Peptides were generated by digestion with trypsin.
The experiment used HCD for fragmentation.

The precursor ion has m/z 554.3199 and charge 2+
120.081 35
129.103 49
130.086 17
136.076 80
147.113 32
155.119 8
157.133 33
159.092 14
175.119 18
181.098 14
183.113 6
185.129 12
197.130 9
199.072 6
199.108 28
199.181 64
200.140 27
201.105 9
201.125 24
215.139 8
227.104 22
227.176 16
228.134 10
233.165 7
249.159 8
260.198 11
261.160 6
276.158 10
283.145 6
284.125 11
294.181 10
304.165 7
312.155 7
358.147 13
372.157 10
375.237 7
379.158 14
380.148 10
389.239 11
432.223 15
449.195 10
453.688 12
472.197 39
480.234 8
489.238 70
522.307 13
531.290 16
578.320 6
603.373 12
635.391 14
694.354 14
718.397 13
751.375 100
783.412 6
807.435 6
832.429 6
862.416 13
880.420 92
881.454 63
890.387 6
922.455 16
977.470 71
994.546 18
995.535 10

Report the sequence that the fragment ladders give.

The precursor ion (m/z 554.3199, charge 2+) has a neutral mass of 1106.625 Da.

Reading from the C-terminal end, the y series starts at water plus a proton (19.018):
y1 147.113: +128.095 = K
y2 276.158: +129.045 = E
y3 389.239: +113.081 = L/I
y5 603.373: +214.134 = a mass that would fit L/I + T
y6 718.397: +115.024 = D
y7 881.454: +163.057 = Y
y8 994.546: +113.092 = L/I
The last y ion falls 113.09 short of MH+, which corresponds to L/I

Together the steps give LLYD[gap 214.134]LEK, with each open stretch written as its mass. L = Leu or Ile.

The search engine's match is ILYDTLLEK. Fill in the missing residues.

TL weighs 214.132, for the gap of 214.134.
Peptide mass: 1106.622 Da (calculated).

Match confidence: 0.99
Fragment annotation: 136.08 = imm Y, 199.18 = a2, 881.45 = y7, 129.10 = y1-18, 147.11 = y1, 994.55 = y8, 130.09 = y1-17, 227.18 = b2, 432.22 = y7-18^2, 718.40 = y6, 603.37 = y5, 389.24 = y3, 276.16 = y2, 380.15 = YDT internal